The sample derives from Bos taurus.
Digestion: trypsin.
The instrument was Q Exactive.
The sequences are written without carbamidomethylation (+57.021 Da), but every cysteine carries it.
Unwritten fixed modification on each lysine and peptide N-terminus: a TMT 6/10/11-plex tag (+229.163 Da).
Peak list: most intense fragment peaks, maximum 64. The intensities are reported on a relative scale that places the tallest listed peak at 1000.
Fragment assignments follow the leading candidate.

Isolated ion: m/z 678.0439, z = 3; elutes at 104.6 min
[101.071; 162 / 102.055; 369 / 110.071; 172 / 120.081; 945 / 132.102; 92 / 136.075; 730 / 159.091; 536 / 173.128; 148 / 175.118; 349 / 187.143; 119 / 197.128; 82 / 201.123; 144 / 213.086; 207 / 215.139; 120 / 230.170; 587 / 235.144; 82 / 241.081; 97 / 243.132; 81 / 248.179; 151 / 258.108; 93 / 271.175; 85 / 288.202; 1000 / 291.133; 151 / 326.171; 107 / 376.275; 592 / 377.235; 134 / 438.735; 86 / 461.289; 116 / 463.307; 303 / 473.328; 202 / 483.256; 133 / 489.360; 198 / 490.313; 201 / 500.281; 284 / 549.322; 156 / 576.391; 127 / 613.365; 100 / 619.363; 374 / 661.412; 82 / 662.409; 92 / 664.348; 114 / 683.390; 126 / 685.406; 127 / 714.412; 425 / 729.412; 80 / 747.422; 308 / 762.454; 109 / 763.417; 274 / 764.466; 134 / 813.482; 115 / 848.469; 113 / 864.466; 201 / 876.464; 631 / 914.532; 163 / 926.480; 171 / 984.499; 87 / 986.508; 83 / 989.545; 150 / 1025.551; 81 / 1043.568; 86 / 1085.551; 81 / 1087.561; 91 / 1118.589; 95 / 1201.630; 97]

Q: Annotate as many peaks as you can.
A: [(175.12, "y1 +R"), (288.20, "y2 +L"), (500.28, "y4 +PD"), (613.37, "y5 +I"), (714.41, "y6 +T"), (813.48, "y7 +V"), (914.53, "y8 +T"), (1043.57, "y9 +E"), (377.24, "b1 +F"), (619.36, "b3 +LE"), (747.42, "b4 +Q"), (876.46, "b5 +E"), (989.55, "b6 +L"), (1118.59, "b7 +E"), (271.18, "y2-NH3"), (483.26, "y4-NH3"), (1025.55, "y9-H2O"), (729.41, "b4-H2O"), (1201.63, "b8-H2O"), (848.47, "a5"), (173.13, "internal TV-CO"), (187.14, "internal TI-CO"), (197.13, "internal TI-H2O"), (201.12, "internal TV"), (213.09, "internal PD"), (215.14, "internal TI"), (243.13, "internal LE"), (258.11, "internal EQ"), (326.17, "internal IPD"), (101.07, "immonium Q"), (102.06, "immonium E"), (120.08, "immonium F"), (230.17, "whole tag")]

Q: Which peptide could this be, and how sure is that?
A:
1. FLEQELETVTIPDLR [99%]

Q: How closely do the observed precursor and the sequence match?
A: The m/z should be 678.0436 in theory, so the error is +0.4 ppm.

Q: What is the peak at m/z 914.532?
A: m/z 914.532, ion y8, the last 8 residues (TVTIPDLR), charge 1+.

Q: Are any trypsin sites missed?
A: It has none.